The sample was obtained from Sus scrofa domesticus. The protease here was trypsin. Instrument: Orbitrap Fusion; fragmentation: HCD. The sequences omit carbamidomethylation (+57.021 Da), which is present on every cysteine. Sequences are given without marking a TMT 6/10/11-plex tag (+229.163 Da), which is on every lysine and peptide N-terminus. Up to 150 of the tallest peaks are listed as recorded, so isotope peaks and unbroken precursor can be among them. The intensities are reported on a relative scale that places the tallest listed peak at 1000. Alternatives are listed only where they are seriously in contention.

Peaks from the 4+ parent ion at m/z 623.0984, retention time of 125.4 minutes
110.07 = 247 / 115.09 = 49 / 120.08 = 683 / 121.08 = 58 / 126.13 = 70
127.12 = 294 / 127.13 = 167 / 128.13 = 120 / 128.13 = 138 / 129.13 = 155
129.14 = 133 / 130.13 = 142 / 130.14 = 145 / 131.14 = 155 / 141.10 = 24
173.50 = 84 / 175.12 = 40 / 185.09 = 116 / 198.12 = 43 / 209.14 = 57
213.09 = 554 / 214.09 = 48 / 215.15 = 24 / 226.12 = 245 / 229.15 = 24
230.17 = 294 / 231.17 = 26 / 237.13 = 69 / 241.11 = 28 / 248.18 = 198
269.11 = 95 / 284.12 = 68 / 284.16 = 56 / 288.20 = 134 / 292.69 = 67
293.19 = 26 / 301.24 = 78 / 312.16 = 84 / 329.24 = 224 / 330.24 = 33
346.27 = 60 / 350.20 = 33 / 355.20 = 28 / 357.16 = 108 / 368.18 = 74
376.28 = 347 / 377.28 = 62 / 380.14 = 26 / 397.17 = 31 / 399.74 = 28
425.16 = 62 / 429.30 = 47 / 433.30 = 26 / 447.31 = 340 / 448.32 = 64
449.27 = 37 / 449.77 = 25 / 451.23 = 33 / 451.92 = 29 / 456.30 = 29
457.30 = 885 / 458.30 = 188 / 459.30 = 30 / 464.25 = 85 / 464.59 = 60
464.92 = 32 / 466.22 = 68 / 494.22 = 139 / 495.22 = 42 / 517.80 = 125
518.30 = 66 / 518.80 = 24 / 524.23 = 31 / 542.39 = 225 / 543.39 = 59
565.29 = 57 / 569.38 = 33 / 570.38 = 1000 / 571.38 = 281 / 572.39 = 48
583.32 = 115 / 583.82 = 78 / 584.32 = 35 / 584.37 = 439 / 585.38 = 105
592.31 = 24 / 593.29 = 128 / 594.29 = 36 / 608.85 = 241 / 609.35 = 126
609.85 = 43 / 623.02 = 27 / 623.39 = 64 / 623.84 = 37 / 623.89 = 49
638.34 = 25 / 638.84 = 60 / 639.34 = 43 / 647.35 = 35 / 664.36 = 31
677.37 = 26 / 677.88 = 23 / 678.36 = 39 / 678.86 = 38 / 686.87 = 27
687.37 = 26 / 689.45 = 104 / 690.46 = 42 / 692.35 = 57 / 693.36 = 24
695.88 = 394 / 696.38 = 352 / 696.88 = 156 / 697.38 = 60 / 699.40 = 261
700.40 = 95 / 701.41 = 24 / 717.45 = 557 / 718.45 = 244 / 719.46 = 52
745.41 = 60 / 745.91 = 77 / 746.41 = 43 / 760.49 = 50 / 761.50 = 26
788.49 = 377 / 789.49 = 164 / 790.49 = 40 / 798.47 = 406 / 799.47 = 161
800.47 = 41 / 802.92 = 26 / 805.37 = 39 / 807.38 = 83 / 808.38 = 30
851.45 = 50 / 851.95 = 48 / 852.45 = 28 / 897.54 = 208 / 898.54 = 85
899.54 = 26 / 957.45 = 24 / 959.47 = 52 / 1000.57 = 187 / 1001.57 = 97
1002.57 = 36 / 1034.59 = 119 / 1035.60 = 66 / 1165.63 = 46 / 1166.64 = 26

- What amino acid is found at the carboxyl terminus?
  K, that is, lysine.

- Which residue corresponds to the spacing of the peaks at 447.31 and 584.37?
  The interval measures 137.06 and matches histidine (H), residue mass 137.06.

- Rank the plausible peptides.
  1. VQIFAPDVPQMHVVDHAK, 99%

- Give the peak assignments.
  - b3, 570.38
- b2, 457.30
- Imm-F, 120.08
- b4, 717.45
- int PD, 213.09
- y3, 584.37
- y5, 798.47
- y10++, 695.88
- b5, 788.49
- y10++ M+1, 696.38
- y1, 376.28
- y2, 447.31
- reporter, 127.12
- whole tag, 230.17
- b3 M+1, 571.38
- y4, 699.40
- Imm-H, 110.07
- int PQ, 226.12
- b4 M+1, 718.45
- a3, 542.39
- b1, 329.24
- y6, 897.54
- b2 M+1, 458.30
- b7, 1000.57
- reporter, 127.13
- b5 M+1, 789.49
- y5 M+1, 799.47
- y10++ M+2, 696.88
- reporter, 129.13
- reporter, 131.14
- reporter, 130.14
- reporter, 130.13
- int PQMH, 494.22
- reporter, 128.13
- reporter, 129.14
- int PQMHV, 593.29
- y7++, 517.80
- reporter, 128.13
- y7, 1034.59
- int PD-CO, 185.09
- y8++, 583.32
- int PQM, 357.16
- y3 M+1, 585.38
- a4, 689.45
- b7 M+1, 1001.57
- int MH, 269.11
- y4 M+1, 700.40
- y10+++, 464.25
- y6 M+1, 898.54
- int PDV, 312.16
- a1, 301.24
- y8++ M+1, 583.82
- y11++ M+1, 745.91
- int MHV, 368.18
- reporter, 126.13
- int HV, 237.13
- int APD, 284.12
- y3++, 292.69
- y7 M+1, 1035.60
- y7++ M+1, 518.30
- y2 M+1, 448.32
- y1 M+1, 377.28
- y10++ M+3, 697.38
- y10+++ M+1, 464.59
- y11++, 745.41
- y9-NH3++, 638.84
- a3 M+1, 543.39
- Imm-F M+1, 121.08
- int PQMHVV, 692.35
- int HV-CO, 209.14
- b4 M+2, 719.46
- y13++, 851.45
- a5, 760.49
- b3 M+2, 572.39
- int PD M+1, 214.09
- y13++ M+1, 851.95
- a2, 429.30
- y8, 1165.63
- y9-NH3++ M+1, 639.34
- int PQ-CO, 198.12
- y11++ M+2, 746.41
- int PQMH M+1, 495.22
- a4 M+1, 690.46
- y5 M+2, 800.47
- b5 M+2, 790.49
- y16+++, 678.36
- y6++, 449.27
- b7 M+2, 1002.57
- int PQMHV M+1, 594.29
- y9++, 647.35
- y8++ M+2, 584.32
- y4++, 350.20
- b1 M+1, 330.24
- int HVVD, 451.23
- y10+++ M+2, 464.92
- int QMH, 397.17
- b2 M+2, 459.30
- y5++, 399.74
- y13++ M+2, 852.45
- int MH-CO, 241.11
- y10-H2O++, 686.87
- y8 M+1, 1166.64
- a5 M+1, 761.50
- y3++ M+1, 293.19
- whole tag M+1, 231.17
- y12++, 802.92
- y6 M+2, 899.54
- y10-H2O++ M+1, 687.37
- y9-H2O++, 638.34
- y6++ M+1, 449.77
- int PQMHVV M+1, 693.36
- y4 M+2, 701.41
- y7++ M+2, 518.80

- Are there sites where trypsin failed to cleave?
  None present.

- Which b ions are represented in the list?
  b1, b2, b3, b4, b5 and b7.